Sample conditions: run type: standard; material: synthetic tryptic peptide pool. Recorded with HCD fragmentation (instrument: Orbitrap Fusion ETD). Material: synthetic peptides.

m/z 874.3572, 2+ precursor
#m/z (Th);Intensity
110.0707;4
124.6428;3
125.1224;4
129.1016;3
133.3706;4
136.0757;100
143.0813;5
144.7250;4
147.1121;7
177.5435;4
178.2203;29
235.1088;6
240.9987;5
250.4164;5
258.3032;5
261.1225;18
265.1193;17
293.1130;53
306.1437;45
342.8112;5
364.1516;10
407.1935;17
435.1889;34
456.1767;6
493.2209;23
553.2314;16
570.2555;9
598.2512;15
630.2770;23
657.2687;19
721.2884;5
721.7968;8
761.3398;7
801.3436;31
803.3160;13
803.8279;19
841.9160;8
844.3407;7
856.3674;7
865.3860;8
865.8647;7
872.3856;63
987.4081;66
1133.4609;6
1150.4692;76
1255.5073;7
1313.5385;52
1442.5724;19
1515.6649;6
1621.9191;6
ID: AAYEYYDAGNHWC(cam)K
Confidence: very likely
Other possibilities: -
Mods: carbamidomethylation on C13 | Theoretical neutral mass: 1746.7097 Da | Precursor error: -5.6 ppm | Cleavages seen: 11 of 13 | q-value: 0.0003 | Neutral mass: 1746.700 Da | Specificity: one end was not made by the enzyme | Residues whose order the peaks leave open: G9-N10
Fragment annotation:
* 136.0757 = Y immonium
* 1150.4692 = y9
* 987.4081 = y8
* 872.3856 = y7
* 293.1130 = internal YE
* 1313.5385 = y10
* 306.1437 = b3
* 435.1889 = b4
* 801.3436 = y6
* 630.2770 = y4
* 493.2209 = y3
* 803.8279 = y12²⁺ M+1
* 1442.5724 = y11
* 657.2687 = y10²⁺
* 265.1193 = internal YE-CO
* 407.1935 = a4
* 598.2512 = b5
* 803.3160 = y12²⁺
* 364.1516 = internal AYE
* 570.2555 = a5
* 721.7968 = y11²⁺
* 865.8647 = precursor-NH3²⁺
* 147.1121 = y1
* 1255.5073 = b11
* 456.1767 = internal YEY
* 235.1088 = internal AY
* 1133.4609 = y9-NH3
* 143.0813 = b2
* 721.2884 = b12²⁺
* 110.0707 = H immonium
* 129.1016 = y1-H2O